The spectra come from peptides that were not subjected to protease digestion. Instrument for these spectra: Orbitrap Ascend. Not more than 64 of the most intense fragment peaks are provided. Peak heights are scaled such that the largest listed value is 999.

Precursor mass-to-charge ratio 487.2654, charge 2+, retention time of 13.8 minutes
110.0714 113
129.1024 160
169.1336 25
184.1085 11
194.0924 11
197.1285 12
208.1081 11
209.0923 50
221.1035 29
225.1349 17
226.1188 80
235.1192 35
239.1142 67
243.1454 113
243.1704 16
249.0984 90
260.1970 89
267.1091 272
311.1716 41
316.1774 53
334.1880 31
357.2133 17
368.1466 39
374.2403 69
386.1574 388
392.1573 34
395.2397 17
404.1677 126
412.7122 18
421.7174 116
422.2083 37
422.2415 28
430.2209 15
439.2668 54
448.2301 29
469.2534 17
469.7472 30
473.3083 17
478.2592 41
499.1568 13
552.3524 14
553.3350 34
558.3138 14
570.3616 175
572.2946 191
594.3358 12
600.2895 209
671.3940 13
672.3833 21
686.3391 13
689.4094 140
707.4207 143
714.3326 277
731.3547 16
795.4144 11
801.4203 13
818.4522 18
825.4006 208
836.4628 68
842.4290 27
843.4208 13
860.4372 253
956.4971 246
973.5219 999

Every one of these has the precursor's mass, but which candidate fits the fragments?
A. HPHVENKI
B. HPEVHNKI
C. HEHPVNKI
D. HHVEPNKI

Candidate C. How many b and y ions does each candidate match? 8 for A, 8 for B, 12 for C and 7 for D.

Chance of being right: 99%
Fragment assignments: 260.1970 is y2, 374.2403 is y3, 473.3083 is y4, 570.3616 is y5, 707.4207 is y6, 836.4628 is y7, 267.1091 is b2, 404.1677 is b3, 600.2895 is b5, 714.3326 is b6, 842.4290 is b7, 421.7174 is b7 2+, 243.1704 is y2-NH3, 357.2133 is y3-NH3, 553.3350 is y5-NH3, 818.4522 is y7-H2O, 249.0984 is b2-H2O, 386.1574 is b3-H2O, 825.4006 is b7-NH3, 412.7122 is b7-H2O 2+, 239.1142 is a2, 572.2946 is a5, 686.3391 is a6, 478.2592 is prec-H2O 2+, 973.5219 is prec, 169.1336 is internal-PV-CO, 197.1285 is internal-PV, 235.1192 is internal-HP, 243.1454 is internal-NK, 311.1716 is internal-PVN, 334.1880 is internal-HPV, 439.2668 is internal-PVNK, 448.2301 is internal-HPVN, 110.0714 is imm. H